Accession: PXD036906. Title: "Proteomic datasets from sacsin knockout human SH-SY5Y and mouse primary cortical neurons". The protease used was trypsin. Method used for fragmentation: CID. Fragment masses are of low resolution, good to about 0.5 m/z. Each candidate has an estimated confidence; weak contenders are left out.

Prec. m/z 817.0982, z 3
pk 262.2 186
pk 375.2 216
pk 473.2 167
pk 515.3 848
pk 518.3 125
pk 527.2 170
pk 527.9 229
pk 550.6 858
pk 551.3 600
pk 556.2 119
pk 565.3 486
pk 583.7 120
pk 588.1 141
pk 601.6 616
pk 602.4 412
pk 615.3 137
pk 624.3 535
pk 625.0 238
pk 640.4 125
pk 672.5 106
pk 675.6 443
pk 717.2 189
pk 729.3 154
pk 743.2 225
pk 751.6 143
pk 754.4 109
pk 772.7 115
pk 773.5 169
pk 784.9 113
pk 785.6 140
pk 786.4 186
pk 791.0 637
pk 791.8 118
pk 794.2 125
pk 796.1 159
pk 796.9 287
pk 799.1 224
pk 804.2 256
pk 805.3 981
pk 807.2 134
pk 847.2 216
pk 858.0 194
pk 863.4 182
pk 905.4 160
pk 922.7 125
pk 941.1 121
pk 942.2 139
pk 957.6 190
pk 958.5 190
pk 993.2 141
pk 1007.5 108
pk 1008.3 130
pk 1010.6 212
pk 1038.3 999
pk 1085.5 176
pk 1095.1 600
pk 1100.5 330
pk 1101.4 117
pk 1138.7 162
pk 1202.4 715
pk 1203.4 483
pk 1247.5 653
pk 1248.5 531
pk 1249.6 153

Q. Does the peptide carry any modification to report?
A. Yes, it has a TMT 6/10/11-plex tag on the N-terminus.

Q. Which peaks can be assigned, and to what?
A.
262.2,y2 +SR
375.2,y3 +L
588.1,y5 +NV
717.2,y6 +E
804.2,y7 +S
905.4,y8 +T
1202.4,y11 +PLS
601.6,y11 2+
675.6,y12 2+ +F
743.2,b5
958.5,b7 +SQ
515.3,b8 2+ +A
1100.5,b9 +A
1247.5,b10 +F
624.3,b10 2+
729.3,b12 2+ +PL
772.7,b13 2+ +S
1038.3,b18 2+
615.3,b10-H2O 2+
1085.5,b19-H2O 2+
1101.4,b9 isotope
1203.4,y11 isotope
1248.5,b10 isotope

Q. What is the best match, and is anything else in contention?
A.
* [TMT6plex]-EGDVLSQAAFPLSTSENVLSR (confidence 99%)

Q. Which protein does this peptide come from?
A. Golgb1 protein (Golgb1, B2RWW2), residues 2761 to 2781.